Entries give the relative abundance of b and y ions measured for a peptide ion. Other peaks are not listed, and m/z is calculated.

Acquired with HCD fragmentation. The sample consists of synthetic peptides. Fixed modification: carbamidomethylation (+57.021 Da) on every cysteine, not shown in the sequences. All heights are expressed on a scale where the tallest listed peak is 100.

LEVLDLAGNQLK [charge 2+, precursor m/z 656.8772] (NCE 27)
147.113  8 (y1)
243.134  100 (b2)
260.197  5 (y2)
342.202  58 (b3)
388.255  2 (y3)
455.286  7 (b4)
486.280  2 (y9^2)
502.298  7 (y4)
535.814  6 (y10^2)
559.320  42 (y5)
570.313  15 (b5)
630.357  56 (y6)
683.397  5 (b6)
743.441  30 (y7)
754.435  5 (b7)
858.468  92 (y8)
971.552  71 (y9)
1053.557  7 (b10)
1070.620  67 (y10)
1199.663  13 (y11)

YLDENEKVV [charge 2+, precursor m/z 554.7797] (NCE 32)
118.086  22 (y1)
217.155  8 (y2)
277.155  41 (b2)
345.250  28 (y3)
392.182  14 (b3)
474.292  10 (y4)
588.335  22 (y5)
717.378  18 (y6)
832.405  100 (y7)
945.489  29 (y8)
991.473  14 (b8)

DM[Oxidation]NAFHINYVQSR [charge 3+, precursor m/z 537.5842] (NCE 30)
175.119  10 (y1)
262.151  11 (y2)
263.070  30 (b2)
366.642  5 (b6^2)
377.113  9 (b3)
390.210  64 (y3)
448.150  9 (b4)
489.278  45 (y4)
508.767  57 (y8^2)
582.301  43 (y9^2)
617.820  28 (y10^2)
652.341  47 (y5)
674.841  83 (y11^2)
732.277  7 (b6)
748.359  3 (y12^2)
766.384  100 (y6)
879.468  54 (y7)
959.404  3 (b8)
1016.527  22 (y8)
1122.467  2 (b9)
1163.596  3 (y9)

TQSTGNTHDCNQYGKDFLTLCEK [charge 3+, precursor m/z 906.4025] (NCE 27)
147.113  8 (y1)
230.114  69 (b2)
276.155  10 (y2)
317.146  12 (b3)
436.186  18 (y3)
549.270  11 (y4)
605.810  6 (y10^2)
608.736  4 (b11^2)
650.318  17 (y5)
672.765  7 (b12^2)
687.342  12 (y11^2)
763.402  6 (y6)
782.808  5 (b14^2)
888.408  16 (y14^2)
904.369  8 (b16^2)
910.470  13 (y7)
942.391  11 (b9)
945.922  19 (y15^2)
1014.451  20 (y16^2)
1025.497  22 (y8)
1034.445  12 (b18^2)
1064.975  16 (y17^2)
1084.969  6 (b19^2)
1121.996  10 (y18^2)
1141.511  8 (b20^2)
1150.507  34 (y19^2)
1201.031  23 (y20^2)
1210.614  17 (y10)
1244.547  100 (y21^2)
1286.047  6 (b22^2)
1344.523  6 (b12)
1373.677  7 (y11)

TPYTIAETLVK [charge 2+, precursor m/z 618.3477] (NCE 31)
147.113  27 (y1)
199.108  36 (b2)
246.181  17 (y2)
359.265  7 (y3)
362.171  29 (b3)
387.242  1 (y7^2)
460.313  14 (y4)
463.219  14 (b4)
519.297  2 (y9^2)
567.824  52 (y10^2)
576.303  4 (b5)
589.356  13 (y5)
647.340  3 (b6)
660.393  54 (y6)
773.477  49 (y7)
776.383  6 (b7)
874.524  100 (y8)
877.430  7 (b8)
990.514  2 (b9)
1037.588  54 (y9)
1134.641  6 (y10)

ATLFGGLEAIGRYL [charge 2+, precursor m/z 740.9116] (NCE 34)
132.102  6 (y1)
173.092  11 (b2)
286.176  10 (b3)
295.165  5 (y2)
433.245  1 (b4)
451.266  5 (y3)
490.266  4 (b5)
508.288  39 (y4)
547.287  3 (b6)
598.327  1 (y11^2)
621.372  21 (y5)
660.372  3 (b7)
675.364  2 (b13^2)
692.409  35 (y6)
821.452  39 (y7)
934.536  13 (y8)
991.557  30 (y9)
1030.557  2 (b11)
1048.579  100 (y10)
1186.658  3 (b12)
1195.647  52 (y11)
1308.731  9 (y12)

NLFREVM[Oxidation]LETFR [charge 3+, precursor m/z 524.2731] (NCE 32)
175.119  9 (y1)
228.134  12 (b2)
322.187  5 (y2)
330.677  2 (b5^2)
333.184  1 (y5^2)
375.203  3 (b3)
380.211  1 (b6^2)
406.702  2 (y6^2)
423.235  30 (y3)
453.729  2 (b7^2)
531.304  1 (b4)
552.278  33 (y4)
598.808  12 (y9^2)
660.346  11 (b5)
665.362  45 (y5)
672.342  100 (y10^2)
728.884  11 (y11^2)
759.415  8 (b6)
812.397  6 (y6)
906.450  5 (b7)
911.466  1 (y7)
1019.534  1 (b8)

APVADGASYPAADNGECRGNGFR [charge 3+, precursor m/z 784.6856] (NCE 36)
169.097  75 (b2)
175.119  19 (y1)
268.166  46 (b3)
322.187  3 (y2)
339.203  13 (b4)
379.209  5 (y3)
433.706  9 (y7^2)
454.230  7 (b5)
493.252  4 (y4)
511.251  5 (b6)
526.738  2 (y9^2)
550.273  12 (y5)
582.288  2 (b7)
583.760  100 (y10^2)
641.273  5 (y11^2)
669.320  1 (b8)
676.792  4 (y12^2)
706.374  1 (y6)
712.310  3 (y13^2)
760.837  54 (y14^2)
832.384  1 (b9)
842.368  16 (y15^2)
866.405  6 (y7)
885.884  32 (y16^2)
921.403  12 (y17^2)
949.914  82 (y18^2)
1007.427  30 (y19^2)
1042.946  51 (y20^2)
1052.469  1 (y9)
1092.480  19 (y21^2)
1141.006  1 (y22^2)
1166.512  6 (y10)
1423.613  1 (y13)
1520.666  2 (y14)

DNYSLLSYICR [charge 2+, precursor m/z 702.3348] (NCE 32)
175.119  12 (y1)
230.077  83 (b2)
335.150  15 (y2)
393.140  16 (b3)
448.234  15 (y3)
480.173  9 (b4)
593.257  3 (b5)
611.297  29 (y4)
698.329  100 (y5)
706.341  2 (b6)
811.413  96 (y6)
924.497  45 (y7)
1011.529  66 (y8)
1174.593  15 (y9)

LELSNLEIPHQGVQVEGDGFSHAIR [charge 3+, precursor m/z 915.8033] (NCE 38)
175.119  61 (y1)
243.134  100 (b2)
288.203  8 (y2)
356.218  12 (b3)
359.240  12 (y3)
394.214  7 (y7^2)
496.299  11 (y4)
557.293  14 (b5)
583.331  19 (y5)
787.421  65 (y7)
868.927  14 (y16^2)
902.448  13 (y8)
917.453  27 (y17^2)
959.469  28 (y9)
1088.512  31 (y10)
1187.580  19 (y11)
1315.639  16 (y12)
1414.707  12 (y13)
1471.729  16 (y14)
1599.787  17 (y15)
1833.899  12 (y17)

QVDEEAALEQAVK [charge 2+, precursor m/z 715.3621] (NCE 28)
147.113  16 (y1)
228.134  23 (b2)
246.181  11 (y2)
317.218  14 (y3)
343.161  6 (b3)
445.277  18 (y4)
472.204  5 (b4)
574.320  37 (y5)
601.246  4 (b5)
672.284  2 (b6)
687.404  42 (y6)
743.321  2 (b7)
758.441  66 (y7)
829.478  81 (y8)
958.520  41 (y9)
985.447  1 (b9)
1087.563  18 (y10)
1202.590  100 (y11)
1301.658  7 (y12)

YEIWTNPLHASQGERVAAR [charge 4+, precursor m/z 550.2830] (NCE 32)
175.119  17 (y1)
293.113  61 (b2)
317.193  2 (y3)
394.543  4 (y11^3)
406.197  4 (b3)
464.588  30 (y13^3)
487.262  8 (y9^2)
502.603  14 (y14^3)
522.781  24 (y10^2)
536.285  23 (y15^3)
591.310  44 (y11^2)
598.312  44 (y16^3)
636.006  25 (y17^3)
647.852  12 (y12^2)
696.379  100 (y13^2)
753.400  41 (y14^2)
803.924  59 (y15^2)
886.485  12 (y8)
896.964  18 (y16^2)

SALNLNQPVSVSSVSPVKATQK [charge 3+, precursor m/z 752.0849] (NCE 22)
147.113  2 (y1)
159.076  10 (b2)
272.160  15 (b3)
386.203  16 (b4)
429.756  1 (y8^2)
499.287  22 (b5)
566.322  2 (y11^2)
613.330  5 (b6)
615.856  1 (y12^2)
659.372  4 (y13^2)
741.389  15 (b7)
757.433  71 (y15^2)
771.472  1 (y7)
821.462  29 (y16^2)
858.504  2 (y8)
878.484  100 (y17^2)
935.026  39 (y18^2)
940.018  2 (b19^2)
992.047  51 (y19^2)
1048.589  7 (y20^2)
1054.571  3 (b21^2)
1131.637  2 (y11)
1513.858  1 (y15)